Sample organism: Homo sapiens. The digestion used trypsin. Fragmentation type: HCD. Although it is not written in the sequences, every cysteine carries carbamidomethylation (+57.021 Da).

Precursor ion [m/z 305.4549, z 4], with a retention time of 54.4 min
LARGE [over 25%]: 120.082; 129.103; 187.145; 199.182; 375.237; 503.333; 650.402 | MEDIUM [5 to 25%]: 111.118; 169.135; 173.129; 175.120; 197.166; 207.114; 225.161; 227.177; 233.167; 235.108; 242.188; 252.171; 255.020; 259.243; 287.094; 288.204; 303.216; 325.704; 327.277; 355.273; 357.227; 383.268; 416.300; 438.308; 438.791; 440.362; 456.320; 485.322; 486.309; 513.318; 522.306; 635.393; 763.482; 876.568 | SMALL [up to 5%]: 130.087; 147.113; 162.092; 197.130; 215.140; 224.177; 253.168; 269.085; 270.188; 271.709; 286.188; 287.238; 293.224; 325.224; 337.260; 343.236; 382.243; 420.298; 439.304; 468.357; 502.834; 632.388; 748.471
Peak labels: 147.113 (y1 +K) | 303.216 (y2 +R) | 416.300 (y3 +L) | 503.333 (y4 +S) | 252.171 (y4^2+) | 650.402 (y5 +F) | 325.704 (y5^2+) | 763.482 (y6 +I) | 382.243 (y6^2+) | 876.568 (y7 +L) | 438.791 (y7^2+) | 502.834 (y8^2+ +K) | 215.140 (b2 +TL) | 343.236 (b3 +K) | 456.320 (b4 +L) | 129.103 (y1-H2O) | 130.087 (y1-NH3) | 286.188 (y2-NH3) | 485.322 (y4-H2O) | 486.309 (y4-NH3) | 632.388 (y5-H2O) | 197.130 (b2-H2O) | 325.224 (b3-H2O) | 438.308 (b4-H2O) | 187.145 (a2) | 199.182 (int. LI-CO) | 207.114 (int. FS-CO) | 227.177 (int. LI) | 235.108 (int. FS) | 242.188 (int. LK) | 355.273 (int. LKL) | 357.227 (int. SLR) | 468.357 (int. LKLI) | 120.082 (Imm-F)
Putative peptide: TLKLIFSLRK
Match confidence: 99%
PTMs: none
Formula: C58H103N15O13
Monoisotopic mass: 1217.7860 Da
Precursor error: +3.7 ppm
Matched intensity: 70%
Source protein: EPM2A-interacting protein 1 (EPM2AIP1, Q7L775)
Protein positions: 347-356
Residues whose order the peaks leave open: T1-L2